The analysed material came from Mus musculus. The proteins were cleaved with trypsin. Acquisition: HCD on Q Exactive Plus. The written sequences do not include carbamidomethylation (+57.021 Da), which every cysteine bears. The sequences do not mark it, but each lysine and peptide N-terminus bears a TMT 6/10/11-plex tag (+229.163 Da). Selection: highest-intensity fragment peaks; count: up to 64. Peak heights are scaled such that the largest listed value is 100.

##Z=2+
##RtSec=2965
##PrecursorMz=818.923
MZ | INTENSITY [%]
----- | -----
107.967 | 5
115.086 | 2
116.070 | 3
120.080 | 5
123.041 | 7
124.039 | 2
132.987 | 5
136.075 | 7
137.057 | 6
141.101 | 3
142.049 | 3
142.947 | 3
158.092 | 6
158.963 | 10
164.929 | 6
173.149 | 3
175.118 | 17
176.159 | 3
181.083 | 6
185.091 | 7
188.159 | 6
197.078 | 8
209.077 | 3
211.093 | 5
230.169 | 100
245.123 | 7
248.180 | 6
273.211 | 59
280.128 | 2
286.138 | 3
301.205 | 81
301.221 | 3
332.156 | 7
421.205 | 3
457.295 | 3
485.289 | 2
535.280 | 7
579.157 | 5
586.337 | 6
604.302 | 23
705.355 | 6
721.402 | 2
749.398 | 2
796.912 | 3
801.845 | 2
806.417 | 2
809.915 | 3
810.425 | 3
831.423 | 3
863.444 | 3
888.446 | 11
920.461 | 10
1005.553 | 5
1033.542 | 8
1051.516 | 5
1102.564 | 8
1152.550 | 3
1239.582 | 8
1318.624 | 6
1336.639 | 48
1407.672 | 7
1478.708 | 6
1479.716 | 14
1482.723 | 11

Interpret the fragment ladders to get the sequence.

With m/z 818.923 and charge 2+, the precursor has a neutral mass of 1635.831 Da.

y series (read from the C-terminus; start 19.018, water plus a proton):
y1 175.118: +156.100 = R
y? 535.280: +360.162 = a gap of unknown composition
y? 604.302: +69.022 = S(-18.01)
y? 831.423: +227.121 = tentatively A + R, or L/I + N, or Q + V, order unknown
y? 888.446: +57.023 = G
y? 1051.516: +163.070 = Y
y? 1152.550: +101.034 = T
y? 1239.582: +87.032 = S
y? 1336.639: +97.057 = P
Difference between MH+ and the last y ion: 300.20 = A with the terminal +229.16

For the b series, read from the N-terminus and start from a proton (1.007):
b1 301.205: +300.198 = A with the terminal +229.16
b3 485.289: +184.084 = tentatively P + S, order unknown
b4 586.337: +101.048 = T
b5 749.398: +163.061 = Y
b6 806.417: +57.019 = G
b7 863.444: +57.027 = G
b8 920.461: +57.017 = G
b9 1033.542: +113.081 = L/I
b10 1102.564: +69.022 = S(-18.01)

Together the steps give APSTYGGGLS(-h2o)<360.162>R, with each open stretch written as its mass. Read L as L or I.

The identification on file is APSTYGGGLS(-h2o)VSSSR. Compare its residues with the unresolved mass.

360.162 Da is VSSS, whose residues add up to 360.164.
Total: 1635.842 Da calculated, 1635.831 Da from the precursor.

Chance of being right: 85%
Assignments: 136.075 immonium Y; 158.092 y1-NH3; 175.118 y1; 185.091 int(PS); 230.169 whole tag; 245.123 y2-NH3; 273.211 a1; 286.138 int(PST); 301.205 b1; 332.156 y3-NH3; 457.295 a3; 485.289 b3; 535.280 y5; 586.337 b4; 604.302 y6; 721.402 a5; 749.398 b5; 806.417 b6; 809.915 prec-H2O^2+; 810.425 prec-H2O^2+ isotope; 831.423 y9; 863.444 b7; 888.446 y10; 920.461 b8; 1005.553 a9; 1033.542 b9; 1051.516 y11; 1102.564 b10; 1152.550 y12; 1239.582 y13; 1318.624 y14-H2O; 1336.639 y14